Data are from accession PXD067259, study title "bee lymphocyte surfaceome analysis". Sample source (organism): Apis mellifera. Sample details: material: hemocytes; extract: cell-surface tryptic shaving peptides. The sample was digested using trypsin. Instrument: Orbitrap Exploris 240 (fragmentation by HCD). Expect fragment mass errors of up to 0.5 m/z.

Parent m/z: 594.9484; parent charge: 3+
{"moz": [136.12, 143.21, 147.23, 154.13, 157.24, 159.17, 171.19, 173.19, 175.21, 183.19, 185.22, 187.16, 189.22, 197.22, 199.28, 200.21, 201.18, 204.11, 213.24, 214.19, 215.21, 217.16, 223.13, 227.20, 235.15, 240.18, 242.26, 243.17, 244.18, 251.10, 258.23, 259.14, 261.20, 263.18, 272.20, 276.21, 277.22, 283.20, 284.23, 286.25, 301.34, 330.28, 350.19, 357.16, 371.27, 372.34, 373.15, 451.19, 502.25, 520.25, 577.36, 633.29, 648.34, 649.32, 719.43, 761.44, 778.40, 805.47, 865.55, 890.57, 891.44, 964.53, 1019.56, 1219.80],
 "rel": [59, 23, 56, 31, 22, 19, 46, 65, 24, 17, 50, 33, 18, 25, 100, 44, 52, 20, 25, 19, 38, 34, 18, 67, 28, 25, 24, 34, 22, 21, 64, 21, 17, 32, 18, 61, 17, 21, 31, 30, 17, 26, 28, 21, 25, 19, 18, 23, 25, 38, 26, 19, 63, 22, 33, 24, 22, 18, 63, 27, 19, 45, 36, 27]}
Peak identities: 147.23 is y1 +K, 276.21 is y2 +E, 520.25 is y4 +ED, 648.34 is y5 +K, 761.44 is y6 +I, 890.57 is y7 +E, 1019.56 is y8 +E, 1219.80 is y10 +SL, 201.18 is b2 +IS, 502.25 is y4-H2O, 183.19 is b2-H2O, 330.28 is b3-H2O, 633.29 is b6-H2O, 173.19 is a2, 649.32 is y5 13C, 891.44 is y7 13C
Likeliest peptide: ISM[Oxidation]DTSLEEIKEDEK
Est. probability: 99%
Mods: oxidation on M3 | Formula: C73H123N17O32S | Monoisotopic mass: 1781.8241 Da | Precursor mass error: -0.4 ppm | Matched intensity: 28% | Backbone bonds with an ion: 9 of 14 | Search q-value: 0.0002 | Source protein: RNA-binding protein 34 (411091, A0A7M7GAT6) | Protein positions: 344-358 | Measured neutral mass: 1781.823 Da | Residues whose order the peaks leave open: I1-S2, M3-T5, S6-L7, E12-D13